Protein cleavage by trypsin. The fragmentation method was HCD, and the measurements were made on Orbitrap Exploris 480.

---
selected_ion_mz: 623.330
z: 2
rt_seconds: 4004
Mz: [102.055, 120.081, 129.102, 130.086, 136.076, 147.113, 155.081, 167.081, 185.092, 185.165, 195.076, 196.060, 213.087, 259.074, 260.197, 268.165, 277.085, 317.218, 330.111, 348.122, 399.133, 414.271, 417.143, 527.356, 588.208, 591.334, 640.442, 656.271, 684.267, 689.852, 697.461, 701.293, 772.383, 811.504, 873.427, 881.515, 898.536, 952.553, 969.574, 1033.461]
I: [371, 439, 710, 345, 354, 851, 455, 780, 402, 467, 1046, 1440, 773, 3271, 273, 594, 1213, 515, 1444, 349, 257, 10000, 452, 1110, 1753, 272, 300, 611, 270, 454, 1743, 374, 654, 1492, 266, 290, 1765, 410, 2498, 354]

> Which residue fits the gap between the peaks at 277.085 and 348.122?
The match is alanine (A): gap 71.037, residue mass 71.037.

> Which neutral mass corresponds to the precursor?
The neutral mass is 1244.645 Da, from (m/z − 1.00728) × 2.

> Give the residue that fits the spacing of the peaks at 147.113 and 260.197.
Gap of 113.084 observed, consistent with residue mass 113.084 for leucine or isoleucine (L/I).

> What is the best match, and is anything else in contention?
EM(ox)ASNGLIPGIK (0.99)

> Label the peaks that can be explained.
y1 147.113
y2 260.197
y3 317.218
y4 414.271
y5 527.356
y6 640.442
y7 697.461
y8 811.504
y9 898.536
y10 969.574
b2 277.085
b3 348.122
y1-H2O 129.102
y1-NH3 130.086
y9-NH3 881.515
y10-NH3 952.553
b2-CH4SO 213.087
b2-H2O 259.074
b3-H2O 330.111
b4-H2O 417.143
b6-H2O 588.208
b7-H2O 701.293
a1 102.055
parent-CH4SO^2 591.334
internal PG 155.081
internal IPG 268.165

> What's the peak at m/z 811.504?
It is y8 at m/z 811.504: the last 8 residues (NGLIPGIK), charge 1+.

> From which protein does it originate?
Small ribosomal subunit protein uS14 (rpsN, A0A6N2REK5, Bacteroides intestinalis), residues 84 to 95.